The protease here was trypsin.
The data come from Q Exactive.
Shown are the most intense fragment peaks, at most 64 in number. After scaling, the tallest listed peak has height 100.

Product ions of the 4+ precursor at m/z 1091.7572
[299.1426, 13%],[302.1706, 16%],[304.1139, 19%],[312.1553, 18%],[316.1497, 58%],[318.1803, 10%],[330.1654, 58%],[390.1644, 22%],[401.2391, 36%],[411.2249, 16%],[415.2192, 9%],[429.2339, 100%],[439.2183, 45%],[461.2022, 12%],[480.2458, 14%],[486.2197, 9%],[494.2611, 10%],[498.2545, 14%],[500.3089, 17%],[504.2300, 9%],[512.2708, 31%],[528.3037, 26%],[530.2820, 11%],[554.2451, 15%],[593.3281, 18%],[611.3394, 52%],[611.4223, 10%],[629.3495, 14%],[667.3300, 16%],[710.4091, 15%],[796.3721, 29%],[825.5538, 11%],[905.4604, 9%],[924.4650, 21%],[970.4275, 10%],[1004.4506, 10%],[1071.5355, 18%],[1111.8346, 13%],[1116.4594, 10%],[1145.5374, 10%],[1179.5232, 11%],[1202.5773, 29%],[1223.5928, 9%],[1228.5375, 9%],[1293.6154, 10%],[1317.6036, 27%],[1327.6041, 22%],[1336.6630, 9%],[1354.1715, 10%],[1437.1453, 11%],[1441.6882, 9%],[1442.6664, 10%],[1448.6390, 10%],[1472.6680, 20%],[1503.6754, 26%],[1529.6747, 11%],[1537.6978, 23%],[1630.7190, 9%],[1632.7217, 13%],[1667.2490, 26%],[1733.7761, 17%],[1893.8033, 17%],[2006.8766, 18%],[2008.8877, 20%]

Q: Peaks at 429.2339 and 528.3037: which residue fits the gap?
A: That is a gap of 99.0698, so it matches valine (V) (residue mass 99.0684).

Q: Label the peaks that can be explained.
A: y(3)+ +YEK = 439.2183 | y(4)+ +D = 554.2451 | y(5)+ +L = 667.3300 | y(6)+ +E = 796.3721 | y(7)+ +K = 924.4650 | y(8)+ +F = 1071.5355 | y(9)+ +M = 1202.5773 | y(10)+ +D = 1317.6036 | y(11)+ +W = 1503.6754 | y(12)+ +E = 1632.7217 | y(13)+ +T = 1733.7761 | y(14)+ +C(+57.02) = 1893.8033 | y(15)+ +I = 2006.8766 | y(18)++ +ALV = 1145.5374 | y(23)++ = 1437.1453 | y(24)++ +A = 1472.6680 | y(27)++ +PYE = 1667.2490 | y(27)+++ = 1111.8346 | b(3)+ +VSE = 316.1497 | b(4)+ +L = 429.2339 | b(5)+ +V = 528.3037 | b(6)+ +T = 629.3495 | b(4)-H2O+ = 411.2249 | b(6)-H2O+ = 611.3394 | b(7)-H2O+ = 710.4091 | a(4)+ = 401.2391 | a(5)+ = 500.3089 | internal-TVT = 302.1706 | internal-TSD = 304.1139 | internal-SEL-H2O = 312.1553 | internal-SEL = 330.1654 | internal-PYE = 390.1644 | internal-PYEA = 461.2022

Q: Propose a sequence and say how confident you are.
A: VSELVTVTSDPYEAC(+57.02)QSAHALVIC(+57.02)TEWDMFKELDYEK
How sure: secure

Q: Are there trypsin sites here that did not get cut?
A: Cleavage was missed after K31, for a total of 1.

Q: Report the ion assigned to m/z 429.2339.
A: At m/z 429.2339 the ion is b(4)+, which denotes the first 4 residues (VSEL), charge 1+.

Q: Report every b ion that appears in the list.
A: b3, b4, b5 and b6.

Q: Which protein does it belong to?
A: UDP-glucose 6-dehydrogenase (ugdh, A0A8C4ITG8), residues 393 to 429.